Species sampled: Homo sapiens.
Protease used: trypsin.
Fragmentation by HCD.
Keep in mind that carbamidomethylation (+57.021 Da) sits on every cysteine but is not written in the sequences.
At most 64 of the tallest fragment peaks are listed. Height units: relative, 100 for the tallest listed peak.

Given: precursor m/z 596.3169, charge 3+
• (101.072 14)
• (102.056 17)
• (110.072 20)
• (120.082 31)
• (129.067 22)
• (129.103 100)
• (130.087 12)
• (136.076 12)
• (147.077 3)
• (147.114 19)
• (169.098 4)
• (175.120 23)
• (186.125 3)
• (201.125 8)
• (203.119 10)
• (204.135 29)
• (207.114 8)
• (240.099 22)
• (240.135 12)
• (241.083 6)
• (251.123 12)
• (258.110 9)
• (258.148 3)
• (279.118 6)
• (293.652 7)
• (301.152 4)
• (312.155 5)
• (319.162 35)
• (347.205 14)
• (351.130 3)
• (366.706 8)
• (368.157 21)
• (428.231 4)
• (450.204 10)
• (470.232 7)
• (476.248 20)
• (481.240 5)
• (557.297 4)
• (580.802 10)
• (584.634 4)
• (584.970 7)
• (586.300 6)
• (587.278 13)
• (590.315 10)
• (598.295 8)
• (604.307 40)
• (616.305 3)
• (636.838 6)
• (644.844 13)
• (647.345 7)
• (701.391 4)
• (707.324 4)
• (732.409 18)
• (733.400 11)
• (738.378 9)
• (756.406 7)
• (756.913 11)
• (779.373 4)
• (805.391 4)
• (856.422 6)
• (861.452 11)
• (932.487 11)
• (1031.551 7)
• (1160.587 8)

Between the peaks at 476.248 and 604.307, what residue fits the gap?
Between the peaks lies a gap of 128.059, matching glutamine (Q), for which the residue mass is 128.059.

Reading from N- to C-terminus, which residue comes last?
Arginine, R.

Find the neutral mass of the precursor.
By the relation M = (m/z − 1.00728) × 3, M is 1785.929 Da.

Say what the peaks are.
* 175.120 = y1
* 347.205 = y3
* 476.248 = y4
* 604.307 = y5
* 732.409 = y6
* 366.706 = y6++
* 861.452 = y7
* 932.487 = y8
* 1031.551 = y9
* 1160.587 = y10
* 580.802 = y10++
* 644.844 = y11++
* 701.391 = y12++
* 258.110 = b2
* 428.231 = b7++
* 586.300 = y5-H2O
* 587.278 = y5-NH3
* 293.652 = y5-H2O++
* 756.913 = y13-NH3++
* 240.099 = b2-H2O
* 241.083 = b2-NH3
* 368.157 = b3-H2O
* 481.240 = b4-H2O
* 738.378 = b6-H2O
* 647.345 = b11-H2O++
* 102.056 = a1
* 590.315 = prec-H2O+++
* 240.135 = int(KE-H2O)
* 258.148 = int(KE)
* 101.072 = imm(Q)

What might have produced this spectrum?
EQQLKEVAEKQEATR
Reliability: confident, 99%

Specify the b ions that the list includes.
b2 and b7.